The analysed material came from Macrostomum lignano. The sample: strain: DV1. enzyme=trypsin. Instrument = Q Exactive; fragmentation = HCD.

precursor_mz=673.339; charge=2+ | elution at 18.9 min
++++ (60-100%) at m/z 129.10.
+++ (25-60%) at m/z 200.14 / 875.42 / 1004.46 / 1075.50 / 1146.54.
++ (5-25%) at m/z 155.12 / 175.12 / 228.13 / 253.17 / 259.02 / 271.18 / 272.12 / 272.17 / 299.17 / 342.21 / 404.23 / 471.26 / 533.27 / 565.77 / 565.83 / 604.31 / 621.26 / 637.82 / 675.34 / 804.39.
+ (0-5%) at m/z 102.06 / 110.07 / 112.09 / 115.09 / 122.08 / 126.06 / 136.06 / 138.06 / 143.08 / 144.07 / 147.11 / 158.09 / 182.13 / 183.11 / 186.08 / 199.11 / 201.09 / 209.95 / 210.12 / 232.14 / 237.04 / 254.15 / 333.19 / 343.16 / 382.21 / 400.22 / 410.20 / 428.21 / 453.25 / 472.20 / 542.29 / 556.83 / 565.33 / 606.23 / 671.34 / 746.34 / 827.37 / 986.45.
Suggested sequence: AKAAEAEAAEATGR
How sure: 0.99
Modifications: none; Explained intensity: 60%; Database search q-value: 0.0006; Stretches of unproven order: none
Interpreted peaks: y12 at 1146.54, y9 at 875.42, b2 at 200.14, y11 at 1075.50, y10 at 1004.46, y7 at 675.34, y8 at 804.39, b3 at 271.18, y6 at 604.31, b3-H2O at 253.17, y4 at 404.23, y1 at 175.12, y13++ at 637.82, internal AAE at 272.12, b4 at 342.21, b5 at 471.26, y5 at 533.27, internal AA at 143.08, b2-NH3 at 183.11, internal AAEA at 343.16, b3-NH3 at 254.15, b2-H2O at 182.13, y2 at 232.14, internal AE at 201.09, b6 at 542.29, internal AA-CO at 115.09, y3 at 333.19, internal KAAE at 400.22, y10-H2O at 986.45, y1-NH3 at 158.09, b5-H2O at 453.25, b7 at 671.34, imm. E at 102.06, imm. R-NH3 at 112.09